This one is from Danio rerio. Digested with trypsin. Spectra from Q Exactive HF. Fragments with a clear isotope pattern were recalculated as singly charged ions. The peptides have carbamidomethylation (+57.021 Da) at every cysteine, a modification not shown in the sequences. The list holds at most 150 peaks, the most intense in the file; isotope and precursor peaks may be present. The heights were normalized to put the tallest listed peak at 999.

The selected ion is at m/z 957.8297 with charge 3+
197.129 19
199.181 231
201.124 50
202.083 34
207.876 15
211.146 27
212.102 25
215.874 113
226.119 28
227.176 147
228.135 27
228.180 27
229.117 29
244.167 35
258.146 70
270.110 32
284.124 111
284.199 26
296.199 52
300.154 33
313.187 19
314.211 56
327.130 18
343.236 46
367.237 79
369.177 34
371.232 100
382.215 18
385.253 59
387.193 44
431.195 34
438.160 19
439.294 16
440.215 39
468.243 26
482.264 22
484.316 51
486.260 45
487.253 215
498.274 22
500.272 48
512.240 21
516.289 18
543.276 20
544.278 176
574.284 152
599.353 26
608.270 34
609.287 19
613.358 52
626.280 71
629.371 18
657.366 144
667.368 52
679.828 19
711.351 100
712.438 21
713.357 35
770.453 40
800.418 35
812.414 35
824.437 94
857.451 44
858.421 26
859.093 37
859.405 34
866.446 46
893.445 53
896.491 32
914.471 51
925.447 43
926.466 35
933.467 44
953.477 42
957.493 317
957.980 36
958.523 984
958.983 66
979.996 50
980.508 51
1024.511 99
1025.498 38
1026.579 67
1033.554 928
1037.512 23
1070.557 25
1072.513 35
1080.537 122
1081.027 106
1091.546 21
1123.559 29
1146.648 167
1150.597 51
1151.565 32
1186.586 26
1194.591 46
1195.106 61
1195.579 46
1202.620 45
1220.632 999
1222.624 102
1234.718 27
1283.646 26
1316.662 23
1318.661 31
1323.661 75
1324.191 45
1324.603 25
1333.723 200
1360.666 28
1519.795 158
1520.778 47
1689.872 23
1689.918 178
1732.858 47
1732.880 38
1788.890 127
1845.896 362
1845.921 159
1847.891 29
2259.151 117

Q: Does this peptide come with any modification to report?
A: No reportable modification.

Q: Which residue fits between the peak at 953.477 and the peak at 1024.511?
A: That is a gap of 71.034, so it matches alanine (A) (residue mass 71.037).

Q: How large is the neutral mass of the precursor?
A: Take the m/z, subtract 1.00728, multiply what remains by 3, and you get 2870.467 Da.

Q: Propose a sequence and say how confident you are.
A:
  ILSAVEVSNIGGPDGELPVAELHSPNEK	0.99

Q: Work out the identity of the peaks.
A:
197.13  int. PV
199.18  a2
201.12  int. LS
202.08  int. SN
211.15  int. LP
212.10  int. PN
227.18  b2
228.14  int. NI
228.18  b2 M+1
229.12  int. VE
258.15  y2-H2O
270.11  int. GPD
296.20  b3-H2O
314.21  b3
327.13  int. GGPD
367.24  b4-H2O
371.23  int. LSAV
385.25  b4
468.24  y8-H2O^2+
484.32  b5
487.25  y4
512.24  int. PDGEL
574.28  y5
609.29  int. PDGELP
613.36  b6
667.37  y12^2+
711.35  y6
712.44  b7
824.44  y7
866.45  y16^2+
896.49  b9-NH3
953.48  y8
980.00  y19^2+
1024.51  y9
1026.58  b10
1080.54  y21^2+
1123.56  y10
1194.59  y23^2+
1202.62  y11-H2O
1220.63  y11
1316.66  y12-NH3
1333.72  y12
1519.80  y14
1520.78  b16-H2O
1788.89  y17
1845.90  y18
2259.15  y22

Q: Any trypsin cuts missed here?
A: None were missed.

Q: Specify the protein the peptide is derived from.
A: Caveolae-associated protein 2a isoform X1 (cavin2a, A0AC58GDR8), residues 356 to 383.

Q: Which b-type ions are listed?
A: b2, b3, b4, b5, b6, b7 and b10.

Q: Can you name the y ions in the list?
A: y4, y5, y6, y7, y8, y9, y10, y11, y12, y14, y16, y17, y18, y19, y21, y22 and y23.